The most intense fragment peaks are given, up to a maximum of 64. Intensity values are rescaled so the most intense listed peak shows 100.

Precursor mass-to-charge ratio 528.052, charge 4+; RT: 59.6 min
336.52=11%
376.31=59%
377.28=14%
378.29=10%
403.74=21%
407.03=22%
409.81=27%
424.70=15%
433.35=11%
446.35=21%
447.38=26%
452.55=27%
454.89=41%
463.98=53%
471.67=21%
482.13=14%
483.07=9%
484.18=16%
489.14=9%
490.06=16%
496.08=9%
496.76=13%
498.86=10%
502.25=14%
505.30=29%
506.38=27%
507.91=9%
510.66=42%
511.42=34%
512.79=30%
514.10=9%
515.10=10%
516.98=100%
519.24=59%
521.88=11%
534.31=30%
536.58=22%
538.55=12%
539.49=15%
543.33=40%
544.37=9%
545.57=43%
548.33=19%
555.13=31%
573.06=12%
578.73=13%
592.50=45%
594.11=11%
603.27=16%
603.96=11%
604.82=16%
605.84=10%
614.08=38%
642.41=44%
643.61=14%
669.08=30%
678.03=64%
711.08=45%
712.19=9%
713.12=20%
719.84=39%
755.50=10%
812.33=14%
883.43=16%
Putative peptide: (tmt)-VVDVIGAHYPGTHSAK(tmt)
P(correct): 99%
Elemental formula: C90[13C]8H155N23[15N]2O26 | Protein match: Galactocerebrosidase (GALC, P54803) | Organism: Homo sapiens | Precursor neutral mass: 2108.179 Da
Peak annotations:
| m/z | ion |
|---|---|
| 376.31 | y1 |
| 377.28 | y1+i |
| 447.38 | y2 |
| 463.98 | y7(2+) |
| 510.66 | b8(2+) |
| 534.31 | y3 |
| 543.33 | b3 |
| 544.37 | b3+i |
| 545.57 | y8(2+) |
| 555.13 | b14(3+) |
| 592.50 | b9(2+) |
| 614.08 | y9(2+) |
| 642.41 | b4 |
| 643.61 | b4+i |
| 678.03 | y11(2+) |
| 719.84 | b12(2+) |
| 755.50 | b5 |

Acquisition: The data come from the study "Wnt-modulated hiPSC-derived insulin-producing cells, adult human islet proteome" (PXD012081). The sample originates from Homo sapiens. Sample conditions: run type: fraction series; material: hiPSC-derived pancreatic endocrine cells and adult pancreatic islets (mixed in TMT pool); extract: basic pH reversed-phase peptide fraction. The digesting enzyme was trypsin. The instrument in this experiment was Orbitrap Fusion; ions were fragmented by CID. Low-resolution MS/MS; allow 0.5 m/z on fragment masses.